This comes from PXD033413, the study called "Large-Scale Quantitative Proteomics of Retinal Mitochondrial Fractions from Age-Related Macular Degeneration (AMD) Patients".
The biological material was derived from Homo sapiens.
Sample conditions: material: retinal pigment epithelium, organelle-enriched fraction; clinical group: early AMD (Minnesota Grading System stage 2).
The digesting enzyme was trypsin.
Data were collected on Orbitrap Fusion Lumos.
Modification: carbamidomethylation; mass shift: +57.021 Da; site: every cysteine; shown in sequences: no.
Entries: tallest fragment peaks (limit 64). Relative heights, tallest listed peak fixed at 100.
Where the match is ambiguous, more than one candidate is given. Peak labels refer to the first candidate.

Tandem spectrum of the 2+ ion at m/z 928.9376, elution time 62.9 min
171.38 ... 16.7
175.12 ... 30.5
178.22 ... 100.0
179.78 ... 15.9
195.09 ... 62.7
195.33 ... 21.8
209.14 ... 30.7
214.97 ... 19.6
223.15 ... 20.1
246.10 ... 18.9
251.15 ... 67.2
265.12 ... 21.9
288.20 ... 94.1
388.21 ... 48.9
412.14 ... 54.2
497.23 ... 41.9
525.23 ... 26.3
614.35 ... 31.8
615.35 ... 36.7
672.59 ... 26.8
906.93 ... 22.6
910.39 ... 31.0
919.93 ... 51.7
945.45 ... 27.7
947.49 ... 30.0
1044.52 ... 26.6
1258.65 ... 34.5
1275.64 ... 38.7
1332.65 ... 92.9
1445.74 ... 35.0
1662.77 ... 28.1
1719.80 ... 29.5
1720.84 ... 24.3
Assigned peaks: 175.12 y1+, 195.09 b2+, 288.20 y2+, 412.14 b4+, 497.23 a5+, 525.23 b5+, 910.39 b10+, 919.93 parent-H2O++, 947.49 y8+, 1044.52 y9-H2O+, 1275.64 y12+, 1332.65 y13+, 1445.74 y14+, 1662.77 y16+, 1719.80 y17+
Peptide call: HGGCIGGGVDLVTACDIR (fairly confident, 90%)
PTMs: only the fixed ones | Chemical formula: C75H125N25O26S2 | Error: -3.4 ppm | Intensity explained: 53% | Bond coverage: 8 of 17 | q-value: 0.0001 | From protein: Delta(3,5)-Delta(2,4)-dienoyl-CoA isomerase, mitochondrial (ECH1, Q13011) | Protein positions: 168-185 | Species: Homo sapiens | Measured neutral mass: 1855.861 Da | Peptide ends: one end was not made by the enzyme | Order not fixed by the main ion series: G3-C4, G7-D10, L11-D16